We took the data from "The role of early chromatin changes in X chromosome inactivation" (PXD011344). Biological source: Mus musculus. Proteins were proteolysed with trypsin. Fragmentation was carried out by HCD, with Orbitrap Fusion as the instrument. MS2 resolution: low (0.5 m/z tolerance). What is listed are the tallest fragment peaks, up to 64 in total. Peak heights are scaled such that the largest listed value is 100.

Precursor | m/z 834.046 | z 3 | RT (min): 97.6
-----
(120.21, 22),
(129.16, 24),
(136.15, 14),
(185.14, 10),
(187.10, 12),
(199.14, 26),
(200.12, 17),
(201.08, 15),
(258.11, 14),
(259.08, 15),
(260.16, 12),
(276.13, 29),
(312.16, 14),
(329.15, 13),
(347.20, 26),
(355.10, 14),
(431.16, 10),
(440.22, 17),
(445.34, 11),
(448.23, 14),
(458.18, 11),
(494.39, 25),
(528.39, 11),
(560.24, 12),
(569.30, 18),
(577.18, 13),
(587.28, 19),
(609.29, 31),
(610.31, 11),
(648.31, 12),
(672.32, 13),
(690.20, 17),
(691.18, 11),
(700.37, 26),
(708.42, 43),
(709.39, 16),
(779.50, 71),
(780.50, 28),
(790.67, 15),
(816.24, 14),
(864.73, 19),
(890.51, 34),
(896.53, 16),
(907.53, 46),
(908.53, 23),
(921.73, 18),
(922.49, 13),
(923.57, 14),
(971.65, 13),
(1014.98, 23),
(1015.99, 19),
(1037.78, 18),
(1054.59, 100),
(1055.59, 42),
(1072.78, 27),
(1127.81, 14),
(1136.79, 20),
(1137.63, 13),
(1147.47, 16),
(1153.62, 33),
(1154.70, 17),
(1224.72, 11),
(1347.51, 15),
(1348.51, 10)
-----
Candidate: EEAQEIDCNDEAVFQAVDFSLK (very high)
Mods: none; Explained intensity: 59%; Bond coverage: 14 of 21; Observed mass: 2499.116 Da
Interpreted peaks:
-----
(120.21, 22) <immonium F>,
(129.16, 24) <y1-18>,
(136.15, 14) <unknown>,
(185.14, 10) <unknown>,
(187.10, 12) <unknown>,
(199.14, 26) <unknown>,
(200.12, 17) <unknown>,
(201.08, 15) <unknown>,
(258.11, 14) <unknown>,
(259.08, 15) <b2>,
(260.16, 12) <unknown>,
(276.13, 29) <unknown>,
(312.16, 14) <b3-18>,
(329.15, 13) <unknown>,
(347.20, 26) <y3>,
(355.10, 14) <unknown>,
(431.16, 10) <unknown>,
(440.22, 17) <b4-18>,
(445.34, 11) <unknown>,
(448.23, 14) <unknown>,
(458.18, 11) <b4>,
(494.39, 25) <y4>,
(528.39, 11) <unknown>,
(560.24, 12) <unknown>,
(569.30, 18) <b5-18>,
(577.18, 13) <unknown>,
(587.28, 19) <b5>,
(609.29, 31) <y5>,
(610.31, 11) <y5+i>,
(648.31, 12) <unknown>,
(672.32, 13) <a6>,
(690.20, 17) <unknown>,
(691.18, 11) <unknown>,
(700.37, 26) <b6>,
(708.42, 43) <y6>,
(709.39, 16) <y6+i>,
(779.50, 71) <y7>,
(780.50, 28) <y7+i>,
(790.67, 15) <unknown>,
(816.24, 14) <unknown>,
(864.73, 19) <unknown>,
(890.51, 34) <y8-17>,
(896.53, 16) <unknown>,
(907.53, 46) <y8>,
(908.53, 23) <y8+i>,
(921.73, 18) <unknown>,
(922.49, 13) <unknown>,
(923.57, 14) <unknown>,
(971.65, 13) <unknown>,
(1014.98, 23) <unknown>,
(1015.99, 19) <unknown>,
(1037.78, 18) <unknown>,
(1054.59, 100) <y9>,
(1055.59, 42) <y9+i>,
(1072.78, 27) <unknown>,
(1127.81, 14) <unknown>,
(1136.79, 20) <unknown>,
(1137.63, 13) <unknown>,
(1147.47, 16) <b10>,
(1153.62, 33) <y10>,
(1154.70, 17) <y10+i>,
(1224.72, 11) <y11>,
(1347.51, 15) <b12>,
(1348.51, 10) <b12+i>
-----